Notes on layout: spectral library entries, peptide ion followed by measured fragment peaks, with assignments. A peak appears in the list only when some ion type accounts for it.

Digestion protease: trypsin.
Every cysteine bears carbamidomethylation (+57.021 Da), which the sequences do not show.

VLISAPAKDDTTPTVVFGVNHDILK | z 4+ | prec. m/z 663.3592
213.157/250 "b2"
272.156/122 "ISA internal"
280.159/186 "y7^3"
315.164/95 "AKD internal"
373.272/76 "y3"
397.240/156 "PTVV internal"
412.215/112 "PAKD internal"
413.273/123 "b4"
448.243/87 "y8^2"
466.295/79 "b5-H2O"
480.264/117 "y13^3"
484.313/107 "b5"
571.318/150 "y10^2"
625.359/132 "y5"
628.286/184 "PAKDDT internal"
739.406/295 "y6"
820.937/82 "y15^2"
851.116/81 "y24^3"
895.490/263 "y8"
1010.549/81 "b10"
1042.565/677 "y9"
1124.604/77 "y10-NH3"
1438.798/672 "y13"
2167.133/752 "y20"
2325.195/999 "y22"
2438.287/540 "y23"
Match confidence: almost certain, 99%